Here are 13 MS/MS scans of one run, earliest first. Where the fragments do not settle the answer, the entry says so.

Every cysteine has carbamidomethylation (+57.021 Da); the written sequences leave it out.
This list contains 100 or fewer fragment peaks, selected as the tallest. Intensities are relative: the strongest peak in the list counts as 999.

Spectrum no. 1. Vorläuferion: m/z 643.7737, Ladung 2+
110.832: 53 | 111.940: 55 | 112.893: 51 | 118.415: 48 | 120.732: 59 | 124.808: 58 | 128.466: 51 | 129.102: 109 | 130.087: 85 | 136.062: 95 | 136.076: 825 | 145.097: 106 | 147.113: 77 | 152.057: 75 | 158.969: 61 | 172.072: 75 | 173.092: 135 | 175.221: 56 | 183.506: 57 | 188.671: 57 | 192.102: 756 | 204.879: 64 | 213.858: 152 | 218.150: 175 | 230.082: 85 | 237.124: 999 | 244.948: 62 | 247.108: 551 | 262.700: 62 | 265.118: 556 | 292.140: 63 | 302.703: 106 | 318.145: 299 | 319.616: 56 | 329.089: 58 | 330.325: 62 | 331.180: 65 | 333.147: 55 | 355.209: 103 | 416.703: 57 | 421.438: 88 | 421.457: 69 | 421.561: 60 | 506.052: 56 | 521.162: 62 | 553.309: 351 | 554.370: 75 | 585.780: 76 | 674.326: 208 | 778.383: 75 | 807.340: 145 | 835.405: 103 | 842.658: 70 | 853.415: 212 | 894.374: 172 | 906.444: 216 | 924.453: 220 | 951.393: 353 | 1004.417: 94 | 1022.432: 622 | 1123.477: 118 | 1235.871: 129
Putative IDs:
- YTAGSSS[+79.9663]PTHAK: very likely
- YTAGSS[+79.9663]SPTHAK: long shot
Peaks accounted for, assuming the first:
147.113	y1
218.150	y2
355.209	y3
553.309	y5
807.340	y7
894.374	y8
951.393	y9
1022.432	y10
1123.477	y11
265.118	b2
129.102	y1-18
130.087	y1-17
853.415	y9-98
924.453	y10-98
1004.417	y10-18
247.108	b2-18
318.145	b3-18
237.124	a2
145.097	int TA-28
173.092	int TA
136.076	Imm-Y

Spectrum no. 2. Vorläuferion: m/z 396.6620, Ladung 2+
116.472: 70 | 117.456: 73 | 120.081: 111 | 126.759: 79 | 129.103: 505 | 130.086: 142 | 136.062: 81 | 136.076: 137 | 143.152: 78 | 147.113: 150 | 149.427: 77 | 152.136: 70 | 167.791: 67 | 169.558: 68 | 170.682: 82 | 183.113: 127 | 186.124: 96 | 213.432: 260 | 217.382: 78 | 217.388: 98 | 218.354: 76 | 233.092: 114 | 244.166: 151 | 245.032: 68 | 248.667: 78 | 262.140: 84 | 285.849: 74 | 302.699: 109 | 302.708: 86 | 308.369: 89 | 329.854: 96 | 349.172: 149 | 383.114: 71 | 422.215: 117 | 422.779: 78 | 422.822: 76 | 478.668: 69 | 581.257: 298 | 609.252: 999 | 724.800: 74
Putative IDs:
- YS[+79.9663]LSGSV: toss-up
Peaks accounted for:
262.140	y3
349.172	y4
233.092	b2-98
136.076	Imm-Y

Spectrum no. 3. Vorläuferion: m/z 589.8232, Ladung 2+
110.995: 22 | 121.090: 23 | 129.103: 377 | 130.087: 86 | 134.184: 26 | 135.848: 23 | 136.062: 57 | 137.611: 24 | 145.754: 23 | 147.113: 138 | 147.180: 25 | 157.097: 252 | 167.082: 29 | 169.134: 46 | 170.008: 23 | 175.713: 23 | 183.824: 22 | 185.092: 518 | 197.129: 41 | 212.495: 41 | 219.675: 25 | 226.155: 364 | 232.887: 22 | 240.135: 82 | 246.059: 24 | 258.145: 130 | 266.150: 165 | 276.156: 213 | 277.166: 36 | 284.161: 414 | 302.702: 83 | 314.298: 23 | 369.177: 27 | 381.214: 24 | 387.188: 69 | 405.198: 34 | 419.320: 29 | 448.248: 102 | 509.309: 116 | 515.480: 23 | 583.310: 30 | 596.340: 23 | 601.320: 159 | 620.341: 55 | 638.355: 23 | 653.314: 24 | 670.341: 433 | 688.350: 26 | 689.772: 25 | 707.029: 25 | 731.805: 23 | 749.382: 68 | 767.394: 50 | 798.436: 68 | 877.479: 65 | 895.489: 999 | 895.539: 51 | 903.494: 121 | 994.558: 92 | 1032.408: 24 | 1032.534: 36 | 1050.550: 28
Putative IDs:
- SPVPKS[-18.0106]PVEEK: very likely
- SPVPKSPVE[-18.0106]EK: long shot
Peaks accounted for, assuming the first:
147.113	y1
276.156	y2
405.198	y3
601.320	y5
670.341	y6
798.436	y7
895.489	y8
448.248	y8^2+
994.558	y9
185.092	b2
284.161	b3
381.214	b4
509.309	b5
903.494	b9
1032.534	b10
129.103	y1-18
130.087	y1-17
258.145	y2-18
387.188	y3-18
583.310	y5-18
653.314	y6-17
877.479	y8-18
167.082	b2-18
266.150	b3-18
157.097	a2
169.134	int PV-28
197.129	int PV
226.155	int PK
620.341	int PKS[-18.0106]PVE

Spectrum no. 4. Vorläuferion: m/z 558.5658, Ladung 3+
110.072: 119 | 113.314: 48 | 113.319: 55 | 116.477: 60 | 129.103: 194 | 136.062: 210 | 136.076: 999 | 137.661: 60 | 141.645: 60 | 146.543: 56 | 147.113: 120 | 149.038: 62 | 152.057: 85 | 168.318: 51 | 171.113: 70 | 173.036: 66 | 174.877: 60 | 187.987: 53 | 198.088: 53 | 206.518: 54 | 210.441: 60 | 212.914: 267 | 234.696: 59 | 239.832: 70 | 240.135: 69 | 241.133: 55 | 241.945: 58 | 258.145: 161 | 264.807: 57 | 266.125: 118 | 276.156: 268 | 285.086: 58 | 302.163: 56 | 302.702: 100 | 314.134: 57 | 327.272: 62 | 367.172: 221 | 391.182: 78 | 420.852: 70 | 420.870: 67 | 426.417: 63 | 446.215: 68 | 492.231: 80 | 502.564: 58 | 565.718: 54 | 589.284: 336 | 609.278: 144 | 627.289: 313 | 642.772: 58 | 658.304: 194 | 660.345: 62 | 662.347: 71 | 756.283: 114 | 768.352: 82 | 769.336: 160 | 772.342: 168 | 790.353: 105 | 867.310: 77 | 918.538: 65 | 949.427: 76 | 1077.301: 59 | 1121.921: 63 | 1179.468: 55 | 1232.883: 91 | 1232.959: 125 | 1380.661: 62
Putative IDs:
- AGHTPYYQS[+79.9663]PTDEK: near certain
Peaks accounted for:
147.113	y1
276.156	y2
391.182	y3
492.231	y4
589.284	y5
756.283	y6
266.125	b3
367.172	b4
627.289	b6
790.353	b7
129.103	y1-18
258.145	y2-18
658.304	y6-98
867.310	y7-17
949.427	y8-98
446.215	b5-18
609.278	b6-18
772.342	b7-18
314.134	int PTD
110.072	Imm-H
136.076	Imm-Y

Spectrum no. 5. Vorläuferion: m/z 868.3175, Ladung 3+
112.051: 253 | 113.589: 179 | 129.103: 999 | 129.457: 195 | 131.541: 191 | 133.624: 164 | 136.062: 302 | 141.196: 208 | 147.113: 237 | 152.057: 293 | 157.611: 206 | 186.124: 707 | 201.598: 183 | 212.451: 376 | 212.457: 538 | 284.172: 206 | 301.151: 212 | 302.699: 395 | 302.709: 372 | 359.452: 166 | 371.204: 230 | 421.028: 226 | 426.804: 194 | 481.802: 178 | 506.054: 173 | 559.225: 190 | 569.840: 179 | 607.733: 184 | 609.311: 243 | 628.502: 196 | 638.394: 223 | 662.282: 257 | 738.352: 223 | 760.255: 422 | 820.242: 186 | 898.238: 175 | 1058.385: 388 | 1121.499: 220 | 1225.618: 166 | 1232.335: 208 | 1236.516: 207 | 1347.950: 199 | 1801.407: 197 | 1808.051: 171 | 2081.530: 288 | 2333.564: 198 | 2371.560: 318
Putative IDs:
- GKDS[+79.9663]YETS[+79.9663]QLDDQS[+79.9663]AETHSHK: likely
- GKDS[+79.9663]YET[+79.9663]SQLDDQS[+79.9663]AETHSHK: long shot
Peaks accounted for, assuming the first:
147.113	y1
284.172	y2
371.204	y3
609.311	y5
738.352	y6
186.124	b2
301.151	b3
760.255	b6
129.103	y1-18
1121.499	y10-98
1236.516	y11-98
662.282	b6-98
1058.385	b9-98

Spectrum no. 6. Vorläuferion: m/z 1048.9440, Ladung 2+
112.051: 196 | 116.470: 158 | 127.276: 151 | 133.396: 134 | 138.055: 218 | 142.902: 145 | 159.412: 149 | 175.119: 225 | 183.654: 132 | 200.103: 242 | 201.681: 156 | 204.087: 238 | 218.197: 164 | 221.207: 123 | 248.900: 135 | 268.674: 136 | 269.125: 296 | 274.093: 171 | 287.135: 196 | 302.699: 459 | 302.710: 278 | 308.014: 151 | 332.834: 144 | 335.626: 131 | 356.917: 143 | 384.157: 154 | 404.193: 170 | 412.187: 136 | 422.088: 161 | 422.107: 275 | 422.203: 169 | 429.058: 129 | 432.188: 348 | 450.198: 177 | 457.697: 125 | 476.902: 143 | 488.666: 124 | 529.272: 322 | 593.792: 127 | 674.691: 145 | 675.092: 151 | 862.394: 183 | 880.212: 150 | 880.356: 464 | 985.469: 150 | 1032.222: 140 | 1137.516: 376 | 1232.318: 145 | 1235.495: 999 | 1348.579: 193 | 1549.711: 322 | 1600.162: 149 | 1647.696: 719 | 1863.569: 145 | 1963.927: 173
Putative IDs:
- AQSYPSDLPEEPSS[+79.9663]PQER: likely
- AQSYPSDLPEEPS[+79.9663]SPQER: long shot
Peaks accounted for, assuming the first:
175.119	y1
529.272	y4
880.356	y7
1235.495	y10
1348.579	y11
1647.696	y14
200.103	b2
287.135	b3
450.198	b4
862.394	b8
1137.516	y10-98
1549.711	y14-98
269.125	b3-18
432.188	b4-18
422.203	a4

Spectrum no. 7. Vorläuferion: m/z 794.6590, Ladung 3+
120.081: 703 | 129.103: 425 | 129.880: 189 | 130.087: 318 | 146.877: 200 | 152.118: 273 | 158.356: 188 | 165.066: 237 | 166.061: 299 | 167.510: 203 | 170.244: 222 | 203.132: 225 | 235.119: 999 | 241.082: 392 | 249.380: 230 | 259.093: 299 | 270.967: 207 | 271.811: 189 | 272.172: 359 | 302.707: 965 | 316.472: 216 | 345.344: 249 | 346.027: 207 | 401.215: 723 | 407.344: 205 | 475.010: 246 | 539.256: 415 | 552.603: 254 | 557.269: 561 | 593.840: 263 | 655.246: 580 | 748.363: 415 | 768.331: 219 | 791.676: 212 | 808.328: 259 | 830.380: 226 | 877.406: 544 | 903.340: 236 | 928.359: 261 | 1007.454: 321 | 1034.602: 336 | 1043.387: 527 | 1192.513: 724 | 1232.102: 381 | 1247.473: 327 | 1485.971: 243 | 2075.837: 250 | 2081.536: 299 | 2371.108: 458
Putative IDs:
- PHPSISEEEEGFDCLSS[+79.9663]PER: very likely
- PHPSISEEEEGFDCLS[+79.9663]SPER: long shot
Peaks accounted for, assuming the first:
401.215	y3
655.246	y5
768.331	y6
928.359	y7
1043.387	y8
1247.473	y10
235.119	b2
748.363	b7
877.406	b8
1192.513	b11
557.269	y5-98
830.380	y7-98
120.081	Imm-F

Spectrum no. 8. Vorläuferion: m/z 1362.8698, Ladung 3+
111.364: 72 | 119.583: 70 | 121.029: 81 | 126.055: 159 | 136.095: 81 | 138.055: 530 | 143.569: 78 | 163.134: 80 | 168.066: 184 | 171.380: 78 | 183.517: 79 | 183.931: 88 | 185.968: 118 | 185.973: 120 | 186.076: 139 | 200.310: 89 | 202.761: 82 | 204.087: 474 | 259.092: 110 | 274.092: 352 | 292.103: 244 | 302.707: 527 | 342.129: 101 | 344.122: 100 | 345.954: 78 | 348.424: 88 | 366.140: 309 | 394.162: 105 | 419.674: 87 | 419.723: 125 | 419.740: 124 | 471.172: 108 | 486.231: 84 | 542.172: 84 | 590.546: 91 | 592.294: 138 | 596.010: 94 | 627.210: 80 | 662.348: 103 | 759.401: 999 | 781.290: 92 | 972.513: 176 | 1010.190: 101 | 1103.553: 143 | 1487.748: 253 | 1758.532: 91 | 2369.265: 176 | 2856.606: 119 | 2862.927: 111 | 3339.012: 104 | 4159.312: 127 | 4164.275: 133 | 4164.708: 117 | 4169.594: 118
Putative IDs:
- EETEYEYSGSEEEDDS[+79.9663]HGEEGEPSSIMNVPGESTLR with an M+2 precursor: long shot
- EETEYEYS[+79.9663]GSEEEDDSHGEEGEPSSIMNVPGESTLR with an M+2 precursor: long shot
- EETEYEY[+79.9663]SGSEEEDDSHGEEGEPSSIMNVPGESTLR with an M+2 precursor: long shot
- EETEYEYSGS[+79.9663]EEEDDSHGEEGEPSSIMNVPGESTLR with an M+2 precursor: long shot
Peaks accounted for, assuming the first:
662.348	y6
759.401	y7
972.513	y9
1103.553	y10
1487.748	y14
259.092	b2
781.290	b6
136.095	y2-17^2+
342.129	b3-18
471.172	b4-18
394.162	int TEY

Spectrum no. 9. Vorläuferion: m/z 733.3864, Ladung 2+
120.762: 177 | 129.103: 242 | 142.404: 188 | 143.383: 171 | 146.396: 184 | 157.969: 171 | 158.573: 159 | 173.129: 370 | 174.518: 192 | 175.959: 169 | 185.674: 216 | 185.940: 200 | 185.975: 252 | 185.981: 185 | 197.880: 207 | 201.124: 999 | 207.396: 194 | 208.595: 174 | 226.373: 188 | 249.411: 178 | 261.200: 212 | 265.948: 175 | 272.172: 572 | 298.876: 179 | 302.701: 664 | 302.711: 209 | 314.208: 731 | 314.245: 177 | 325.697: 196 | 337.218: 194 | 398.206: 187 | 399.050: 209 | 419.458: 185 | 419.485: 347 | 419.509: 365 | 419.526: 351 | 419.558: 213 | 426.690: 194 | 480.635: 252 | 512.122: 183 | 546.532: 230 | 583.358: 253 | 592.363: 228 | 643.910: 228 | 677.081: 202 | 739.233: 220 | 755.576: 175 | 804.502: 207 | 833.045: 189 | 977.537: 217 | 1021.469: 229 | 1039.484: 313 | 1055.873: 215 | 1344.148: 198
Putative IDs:
- SLILT[+79.9663]STSPTLPR: long shot
- SLILTSTS[+79.9663]PTLPR: long shot
- SLILTS[+79.9663]TSPTLPR: long shot
- SLILTST[+79.9663]SPTLPR: long shot
Peaks accounted for, assuming the first:
272.172	y2
583.358	y5
1039.484	y9
201.124	b2
314.208	b3
1021.469	y9-18
173.129	a2

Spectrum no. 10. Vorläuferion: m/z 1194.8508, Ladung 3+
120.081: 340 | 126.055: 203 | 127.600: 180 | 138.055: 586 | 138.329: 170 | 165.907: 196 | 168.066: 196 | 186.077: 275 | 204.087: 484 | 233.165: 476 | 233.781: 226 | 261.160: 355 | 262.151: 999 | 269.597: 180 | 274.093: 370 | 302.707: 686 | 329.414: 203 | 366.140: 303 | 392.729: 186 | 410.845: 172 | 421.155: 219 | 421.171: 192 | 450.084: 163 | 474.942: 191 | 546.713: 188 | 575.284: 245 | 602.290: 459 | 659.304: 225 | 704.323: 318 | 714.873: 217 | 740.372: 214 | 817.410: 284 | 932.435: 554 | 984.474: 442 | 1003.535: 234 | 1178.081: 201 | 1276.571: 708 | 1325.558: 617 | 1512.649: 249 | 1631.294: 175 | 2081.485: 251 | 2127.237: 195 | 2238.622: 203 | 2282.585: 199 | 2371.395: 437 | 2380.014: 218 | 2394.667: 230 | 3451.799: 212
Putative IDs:
- LFGQEELDPDSLSDASGS[+79.9663]DGGRGPEPGVEPQDSR with an M+2 precursor: long shot
- LFGQEELDPDSLS[+79.9663]DASGSDGGRGPEPGVEPQDSR with an M+2 precursor: long shot
- LFGQEELDPDS[+79.9663]LSDASGSDGGRGPEPGVEPQDSR with an M+2 precursor: long shot
- LFGQEELDPDSLSDAS[+79.9663]GSDGGRGPEPGVEPQDSR with an M+2 precursor: long shot
Peaks accounted for, assuming the first:
262.151	y2
602.290	y5
984.474	y9
261.160	b2
575.284	b5
704.323	b6
817.410	b7
932.435	b8
233.165	a2
120.081	Imm-F

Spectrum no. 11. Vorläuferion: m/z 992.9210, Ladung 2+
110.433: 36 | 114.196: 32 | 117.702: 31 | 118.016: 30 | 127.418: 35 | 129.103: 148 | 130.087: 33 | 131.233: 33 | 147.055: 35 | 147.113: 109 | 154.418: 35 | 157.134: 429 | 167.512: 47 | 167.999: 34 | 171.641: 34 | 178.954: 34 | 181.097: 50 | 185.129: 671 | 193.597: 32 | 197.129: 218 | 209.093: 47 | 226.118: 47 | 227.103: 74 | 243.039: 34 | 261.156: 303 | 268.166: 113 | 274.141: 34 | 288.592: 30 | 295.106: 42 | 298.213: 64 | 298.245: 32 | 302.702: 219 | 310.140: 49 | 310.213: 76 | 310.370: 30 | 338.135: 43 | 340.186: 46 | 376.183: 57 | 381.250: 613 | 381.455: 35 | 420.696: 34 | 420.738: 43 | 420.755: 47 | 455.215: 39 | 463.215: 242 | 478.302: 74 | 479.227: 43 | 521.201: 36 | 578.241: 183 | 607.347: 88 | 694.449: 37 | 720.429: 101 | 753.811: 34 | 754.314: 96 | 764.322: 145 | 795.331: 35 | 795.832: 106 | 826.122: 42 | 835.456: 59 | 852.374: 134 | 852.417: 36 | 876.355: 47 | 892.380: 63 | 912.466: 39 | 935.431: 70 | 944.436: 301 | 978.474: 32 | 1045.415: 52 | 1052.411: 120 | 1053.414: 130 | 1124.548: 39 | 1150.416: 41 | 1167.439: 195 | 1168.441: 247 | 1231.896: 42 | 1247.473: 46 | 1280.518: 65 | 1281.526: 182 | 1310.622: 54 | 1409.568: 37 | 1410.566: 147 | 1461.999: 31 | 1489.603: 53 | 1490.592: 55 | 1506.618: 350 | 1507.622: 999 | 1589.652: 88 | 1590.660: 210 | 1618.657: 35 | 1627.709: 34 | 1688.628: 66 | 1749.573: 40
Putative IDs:
- ALLT[+79.9663]PELDCQWDSDNK: near certain
Peaks accounted for:
147.113	y1
261.156	y2
376.183	y3
463.215	y4
578.241	y5
764.322	y6
892.380	y7
1052.411	y8
1167.439	y9
1280.518	y10
1409.568	y11
1506.618	y12
753.811	y12^2+
185.129	b2
298.213	b3
479.227	b4
129.103	y1-18
130.087	y1-17
1150.416	y9-17
1489.603	y12-17
1589.652	y13-98
795.331	y13-98^2+
381.250	b4-98
478.302	b5-98
607.347	b6-98
720.429	b7-98
835.456	b8-98
157.134	a2
209.093	int PE-18
227.103	int PE
295.106	int LT[+79.9663]
340.186	int PEL
455.215	int PELD
521.201	int LT[+79.9663]PE
1053.414	y8 M+1
1168.441	y9 M+1

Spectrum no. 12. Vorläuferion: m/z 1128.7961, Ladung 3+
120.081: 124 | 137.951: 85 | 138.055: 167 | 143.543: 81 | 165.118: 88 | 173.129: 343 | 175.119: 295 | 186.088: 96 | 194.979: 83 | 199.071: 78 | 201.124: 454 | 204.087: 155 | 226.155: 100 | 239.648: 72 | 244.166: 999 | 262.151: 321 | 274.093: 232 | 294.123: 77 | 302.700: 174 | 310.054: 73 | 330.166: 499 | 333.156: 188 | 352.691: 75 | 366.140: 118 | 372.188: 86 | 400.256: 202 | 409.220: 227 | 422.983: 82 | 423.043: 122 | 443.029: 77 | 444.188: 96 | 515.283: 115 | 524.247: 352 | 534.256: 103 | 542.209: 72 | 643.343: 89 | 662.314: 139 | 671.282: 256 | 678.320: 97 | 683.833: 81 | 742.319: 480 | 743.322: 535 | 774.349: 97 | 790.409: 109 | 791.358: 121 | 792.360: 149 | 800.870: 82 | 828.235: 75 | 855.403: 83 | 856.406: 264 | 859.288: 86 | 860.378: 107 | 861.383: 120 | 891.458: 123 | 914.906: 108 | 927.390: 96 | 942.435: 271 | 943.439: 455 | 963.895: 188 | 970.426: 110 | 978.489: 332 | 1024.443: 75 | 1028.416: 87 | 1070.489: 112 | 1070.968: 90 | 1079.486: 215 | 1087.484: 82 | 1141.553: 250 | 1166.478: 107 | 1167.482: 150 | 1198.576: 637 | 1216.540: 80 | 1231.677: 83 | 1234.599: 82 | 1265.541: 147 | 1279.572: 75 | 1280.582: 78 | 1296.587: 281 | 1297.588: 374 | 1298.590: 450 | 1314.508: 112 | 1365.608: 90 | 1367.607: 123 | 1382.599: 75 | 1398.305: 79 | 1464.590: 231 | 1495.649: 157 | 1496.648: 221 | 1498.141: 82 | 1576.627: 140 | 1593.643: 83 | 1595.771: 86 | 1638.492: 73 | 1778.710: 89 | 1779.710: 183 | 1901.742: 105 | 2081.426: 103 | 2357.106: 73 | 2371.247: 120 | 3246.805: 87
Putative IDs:
- ESETCDHPPIVS[+79.9663]EEDIS[+79.9663]VGYSTFQDGVPK with an M+2 precursor: very likely
Peaks accounted for:
244.166	y2
400.256	y4
515.283	y5
643.343	y6
790.409	y7
891.458	y8
978.489	y9
1141.553	y10
1198.576	y11
859.288	b7
1166.478	b10
1265.541	b11
226.155	y2-18
683.833	y13-98^2+
199.071	b2-18
120.081	Imm-F
1167.482	b10 M+1

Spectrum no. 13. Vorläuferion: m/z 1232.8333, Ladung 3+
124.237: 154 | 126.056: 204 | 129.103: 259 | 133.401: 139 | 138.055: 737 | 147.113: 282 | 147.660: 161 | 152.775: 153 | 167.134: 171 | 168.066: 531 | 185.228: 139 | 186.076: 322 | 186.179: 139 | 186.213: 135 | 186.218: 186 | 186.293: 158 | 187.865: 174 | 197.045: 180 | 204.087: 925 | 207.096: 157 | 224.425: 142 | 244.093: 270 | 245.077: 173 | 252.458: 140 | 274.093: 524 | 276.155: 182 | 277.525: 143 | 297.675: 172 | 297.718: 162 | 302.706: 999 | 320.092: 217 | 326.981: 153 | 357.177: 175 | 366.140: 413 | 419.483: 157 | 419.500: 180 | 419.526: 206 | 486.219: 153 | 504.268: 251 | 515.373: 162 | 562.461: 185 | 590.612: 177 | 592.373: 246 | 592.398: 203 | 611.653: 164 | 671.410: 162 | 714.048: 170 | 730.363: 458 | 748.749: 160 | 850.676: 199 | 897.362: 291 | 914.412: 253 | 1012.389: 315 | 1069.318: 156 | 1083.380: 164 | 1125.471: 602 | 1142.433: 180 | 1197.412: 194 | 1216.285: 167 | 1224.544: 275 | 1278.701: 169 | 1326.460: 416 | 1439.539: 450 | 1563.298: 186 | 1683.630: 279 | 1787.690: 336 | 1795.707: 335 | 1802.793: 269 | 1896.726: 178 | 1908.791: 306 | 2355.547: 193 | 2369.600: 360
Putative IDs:
- EHFCDYTEDELNEILN[+0.9840]GM[+15.9949]DEVLDS[+79.9663]PEDLEK with an M+1 precursor: very likely
Peaks accounted for:
147.113	y1
276.155	y2
504.268	y4
730.363	y6
897.362	y7
1012.389	y8
1125.471	y9
1224.544	y10
1787.690	y15
1197.412	b9
1326.460	b10
1439.539	b11
1795.707	b14
1908.791	b15
129.103	y1-18
914.412	y8-98
1802.793	y16-98
320.092	int N[+0.9840]GM[+15.9949]
357.177	int ELN
486.219	int ELNE

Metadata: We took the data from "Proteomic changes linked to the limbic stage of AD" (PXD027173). The origin of the sample is Homo sapiens. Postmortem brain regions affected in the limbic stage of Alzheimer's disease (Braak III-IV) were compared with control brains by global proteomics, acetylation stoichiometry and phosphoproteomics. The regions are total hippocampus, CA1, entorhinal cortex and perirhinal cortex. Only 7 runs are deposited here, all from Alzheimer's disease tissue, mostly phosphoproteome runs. The proteins underwent trypsin digestion. Note that the data were acquired on Q Exactive HF with HCD fragmentation.